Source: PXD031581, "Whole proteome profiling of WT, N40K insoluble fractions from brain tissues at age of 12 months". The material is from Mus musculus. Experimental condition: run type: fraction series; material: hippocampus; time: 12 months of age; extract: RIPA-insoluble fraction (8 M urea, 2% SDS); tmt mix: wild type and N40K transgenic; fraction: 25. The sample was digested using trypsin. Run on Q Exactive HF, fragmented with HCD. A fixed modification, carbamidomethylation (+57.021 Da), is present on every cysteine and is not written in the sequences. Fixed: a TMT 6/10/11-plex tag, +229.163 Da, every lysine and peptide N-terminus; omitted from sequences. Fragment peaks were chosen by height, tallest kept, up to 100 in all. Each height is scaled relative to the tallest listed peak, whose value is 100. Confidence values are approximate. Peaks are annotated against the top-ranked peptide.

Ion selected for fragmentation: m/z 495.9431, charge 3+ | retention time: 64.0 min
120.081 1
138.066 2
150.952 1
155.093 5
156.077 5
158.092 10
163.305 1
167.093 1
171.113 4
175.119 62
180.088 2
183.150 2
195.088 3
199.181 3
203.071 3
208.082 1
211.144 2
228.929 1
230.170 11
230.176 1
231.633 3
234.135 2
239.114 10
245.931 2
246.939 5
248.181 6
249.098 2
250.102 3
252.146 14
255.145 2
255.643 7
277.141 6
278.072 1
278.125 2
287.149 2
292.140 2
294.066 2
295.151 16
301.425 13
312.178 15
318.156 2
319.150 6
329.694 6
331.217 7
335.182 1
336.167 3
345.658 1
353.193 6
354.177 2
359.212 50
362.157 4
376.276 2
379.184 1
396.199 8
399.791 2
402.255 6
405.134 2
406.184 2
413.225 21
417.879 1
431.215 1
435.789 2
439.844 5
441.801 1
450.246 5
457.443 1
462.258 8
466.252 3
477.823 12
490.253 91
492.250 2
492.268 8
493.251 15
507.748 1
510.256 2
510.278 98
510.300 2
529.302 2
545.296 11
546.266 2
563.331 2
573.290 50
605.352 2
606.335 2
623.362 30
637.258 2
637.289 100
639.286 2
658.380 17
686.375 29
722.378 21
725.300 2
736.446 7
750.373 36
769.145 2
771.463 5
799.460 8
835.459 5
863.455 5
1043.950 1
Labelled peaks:
175.119 → y1+ +R
312.178 → y2+ +H
413.225 → y3+ +T
510.278 → y4+ +P
255.643 → y4++
623.362 → y5+ +L
736.446 → y6+ +L
359.212 → b1+ +E
490.253 → b2+ +M
637.289 → b3+ +M[Oxidation]
750.373 → b4+ +L
863.455 → b5+ +L
158.092 → y1-NH3+
295.151 → y2-NH3+
396.199 → y3-NH3+
492.268 → y4-H2O+
493.251 → y4-NH3+
605.352 → y5-H2O+
606.335 → y5-NH3+
573.290 → b3-CH4SO+
686.375 → b4-CH4SO+
799.460 → b5-CH4SO+
331.217 → a1+
462.258 → a2+
722.378 → a4+
835.459 → a5+
183.150 → LP-CO internal
211.144 → LP internal
239.114 → TH internal
318.156 → PTH-H2O internal
336.167 → PTH internal
230.170 → intact tag
Putative peptide: EMM[Oxidation]LLLPTHR (0.99)
Chemical formula: C62[13C]4H113N16[15N]O17S2 | Monoisotopic mass: 1484.8046 Da | Mass error: +1.9 ppm | Matched intensity: 76% | Backbone bonds with an ion: 9 of 9 | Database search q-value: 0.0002 | Source protein: Dedicator of cytokinesis protein 3 (Dock3, Q8CIQ7) | Order not shown by the fragments: none